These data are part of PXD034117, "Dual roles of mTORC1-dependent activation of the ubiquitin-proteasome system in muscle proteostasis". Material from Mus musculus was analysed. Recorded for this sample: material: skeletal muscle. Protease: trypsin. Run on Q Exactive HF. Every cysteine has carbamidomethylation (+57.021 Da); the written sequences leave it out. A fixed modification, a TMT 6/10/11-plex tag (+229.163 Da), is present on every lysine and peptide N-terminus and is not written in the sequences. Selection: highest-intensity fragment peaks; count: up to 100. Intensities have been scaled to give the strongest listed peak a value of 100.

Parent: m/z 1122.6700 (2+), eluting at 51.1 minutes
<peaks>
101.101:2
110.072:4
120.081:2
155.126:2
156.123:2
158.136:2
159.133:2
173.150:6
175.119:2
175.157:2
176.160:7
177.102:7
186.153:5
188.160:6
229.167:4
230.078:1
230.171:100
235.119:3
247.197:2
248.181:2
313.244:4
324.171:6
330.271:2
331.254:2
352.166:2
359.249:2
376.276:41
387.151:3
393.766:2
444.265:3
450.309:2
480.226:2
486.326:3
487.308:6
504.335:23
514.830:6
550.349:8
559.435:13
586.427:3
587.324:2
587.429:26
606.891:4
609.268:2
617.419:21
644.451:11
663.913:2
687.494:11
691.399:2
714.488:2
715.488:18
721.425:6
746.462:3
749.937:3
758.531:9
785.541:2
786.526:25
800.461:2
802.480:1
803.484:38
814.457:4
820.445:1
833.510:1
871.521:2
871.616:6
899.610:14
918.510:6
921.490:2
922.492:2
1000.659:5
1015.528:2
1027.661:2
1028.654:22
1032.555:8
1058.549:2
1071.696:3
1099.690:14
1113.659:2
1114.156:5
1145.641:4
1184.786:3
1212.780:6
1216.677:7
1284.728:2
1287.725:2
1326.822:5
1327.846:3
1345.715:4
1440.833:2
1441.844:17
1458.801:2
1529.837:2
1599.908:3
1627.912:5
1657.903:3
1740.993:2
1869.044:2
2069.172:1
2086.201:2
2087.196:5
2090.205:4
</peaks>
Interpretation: KGAAIEALNDGELQK, very strong, 99%
PTMs: only the fixed ones; Molecular formula: C90[13C]12H173N22[15N]3O30; Matched intensity: 79%; Backbone bonds with an ion: 14 of 14; Organism: Mus musculus; Precursor neutral mass: 2243.325 Da; Residues the ladder does not order: none
Interpreted peaks: 230.078 is int ND; 230.171 is cleaved tag; 359.249 is y1-NH3; 376.276 is y1; 486.326 is y2-H2O; 487.308 is y2-NH3; 504.335 is y2; 550.349 is b7^2; 559.435 is a1; 587.429 is b1; 606.891 is b8^2; 617.419 is y3; 644.451 is b2; 663.913 is b9^2; 687.494 is a3; 715.488 is b3; 721.425 is b10^2; 746.462 is y4; 749.937 is b11^2; 758.531 is a4; 786.526 is b4; 803.484 is y5; 814.457 is b12^2; 820.445 is y14-H2O^2; 871.616 is a5; 899.610 is b5; 918.510 is y6; 1000.659 is a6; 1015.528 is y7-NH3; 1028.654 is b6; 1032.555 is y7; 1071.696 is a7; 1099.690 is b7; 1113.659 is prec-H2O^2; 1114.156 is prec-NH3^2; 1145.641 is y8; 1184.786 is a8; 1212.780 is b8; 1216.677 is y9; 1326.822 is b9; 1345.715 is y10; 1441.844 is b10; 1458.801 is y11; 1529.837 is y12; 1599.908 is a12; 1627.912 is b12; 1657.903 is y14; 1740.993 is b13; 1869.044 is b14